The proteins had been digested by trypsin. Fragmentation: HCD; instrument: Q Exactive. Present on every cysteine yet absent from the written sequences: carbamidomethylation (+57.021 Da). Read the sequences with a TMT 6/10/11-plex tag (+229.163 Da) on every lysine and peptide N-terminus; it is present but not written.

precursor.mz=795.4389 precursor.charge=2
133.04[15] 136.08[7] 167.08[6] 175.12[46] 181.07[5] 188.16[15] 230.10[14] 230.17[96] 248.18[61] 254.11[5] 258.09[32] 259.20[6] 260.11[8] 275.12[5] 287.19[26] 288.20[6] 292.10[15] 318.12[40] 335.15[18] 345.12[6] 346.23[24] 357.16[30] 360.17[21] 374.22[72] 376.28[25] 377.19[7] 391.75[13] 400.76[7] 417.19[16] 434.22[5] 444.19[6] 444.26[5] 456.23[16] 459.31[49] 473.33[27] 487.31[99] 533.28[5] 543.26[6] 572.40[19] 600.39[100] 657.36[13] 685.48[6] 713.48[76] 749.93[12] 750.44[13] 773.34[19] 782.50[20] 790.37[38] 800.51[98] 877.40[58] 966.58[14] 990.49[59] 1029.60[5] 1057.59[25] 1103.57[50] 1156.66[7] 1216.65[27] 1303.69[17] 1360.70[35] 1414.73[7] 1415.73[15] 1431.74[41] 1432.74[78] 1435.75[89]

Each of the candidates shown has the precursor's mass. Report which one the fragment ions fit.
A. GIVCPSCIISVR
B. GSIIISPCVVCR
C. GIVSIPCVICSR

The answer is B, GSIIISPCVVCR.

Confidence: 0.99
Matched peaks: 133.04 [imm. C(cam)], 175.12 [y1], 230.10 [internal PC-CO], 230.17 [whole tag], 258.09 [internal PC], 259.20 [a1], 260.11 [internal CV], 287.19 [b1], 318.12 [y2-NH3], 335.15 [y2], 345.12 [internal SPC], 346.23 [a2], 357.16 [internal PCV], 374.22 [b2], 417.19 [y3-NH3], 434.22 [y3], 444.19 [internal SPCV], 456.23 [internal PCVV], 459.31 [a3], 487.31 [b3], 533.28 [y4], 572.40 [a4], 600.39 [b4], 685.48 [a5], 713.48 [b5], 773.34 [y6-NH3], 782.50 [b6-H2O], 790.37 [y6], 800.51 [b6], 877.40 [y7], 990.49 [y8], 1057.59 [b8], 1103.57 [y9], 1156.66 [b9], 1216.65 [y10], 1303.69 [y11]